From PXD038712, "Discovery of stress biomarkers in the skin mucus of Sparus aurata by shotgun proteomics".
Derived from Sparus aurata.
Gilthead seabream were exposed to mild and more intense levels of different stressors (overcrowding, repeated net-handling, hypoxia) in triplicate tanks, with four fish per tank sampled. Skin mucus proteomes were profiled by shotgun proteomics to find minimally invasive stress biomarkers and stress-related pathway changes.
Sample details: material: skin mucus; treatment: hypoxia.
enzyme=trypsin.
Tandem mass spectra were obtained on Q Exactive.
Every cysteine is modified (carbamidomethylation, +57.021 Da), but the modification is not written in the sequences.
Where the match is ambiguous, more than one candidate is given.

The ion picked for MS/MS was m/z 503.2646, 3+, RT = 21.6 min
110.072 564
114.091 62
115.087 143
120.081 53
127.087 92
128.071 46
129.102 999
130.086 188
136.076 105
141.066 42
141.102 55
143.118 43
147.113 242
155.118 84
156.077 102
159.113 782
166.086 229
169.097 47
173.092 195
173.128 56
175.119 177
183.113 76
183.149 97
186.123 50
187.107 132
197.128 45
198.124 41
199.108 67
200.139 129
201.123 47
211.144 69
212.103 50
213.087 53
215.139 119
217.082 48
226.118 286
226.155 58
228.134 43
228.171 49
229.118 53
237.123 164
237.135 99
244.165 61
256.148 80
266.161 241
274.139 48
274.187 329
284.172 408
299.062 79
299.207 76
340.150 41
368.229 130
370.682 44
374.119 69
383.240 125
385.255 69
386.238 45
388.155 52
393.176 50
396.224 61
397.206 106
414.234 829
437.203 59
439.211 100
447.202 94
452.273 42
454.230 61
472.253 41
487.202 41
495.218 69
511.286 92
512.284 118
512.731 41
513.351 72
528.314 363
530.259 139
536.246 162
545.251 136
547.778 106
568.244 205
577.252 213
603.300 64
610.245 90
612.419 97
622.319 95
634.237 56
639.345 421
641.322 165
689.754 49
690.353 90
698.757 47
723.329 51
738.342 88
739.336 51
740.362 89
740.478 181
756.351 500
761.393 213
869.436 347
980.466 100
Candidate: KVADPQLDEEVHK (99%)
PTMs: none; Chemical formula: C65H106N18O23; Precursor error: +2.7 ppm; Bonds covered: 11 of 12; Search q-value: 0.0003; Protein: Periplakin (PPL, A0A671V0I1); Protein's organism: Sparus aurata; Measured neutral mass: 1506.772 Da
Marked peaks: 110.072 -> imm(H), 129.102 -> y1-H2O, 130.086 -> y1-NH3, 141.102 -> b3-H2O++, 147.113 -> y1, 199.108 -> b4-NH3++, 211.144 -> b2-NH3, 228.171 -> b2, 256.148 -> b5++, 266.161 -> y2-H2O, 284.172 -> y2, 299.207 -> b3, 374.119 -> DEE internal, 383.240 -> y3, 386.238 -> a4, 396.224 -> b4-H2O, 397.206 -> b4-NH3, 414.234 -> b4, 454.230 -> DPQL internal, 487.202 -> LDEE internal, 495.218 -> EEVH internal, 511.286 -> b5, 512.284 -> y4, 547.778 -> y9++, 622.319 -> b6-NH3, 639.345 -> b6, 641.322 -> y5, 738.342 -> y6-H2O, 756.351 -> y6, 869.436 -> y7, 980.466 -> y8-NH3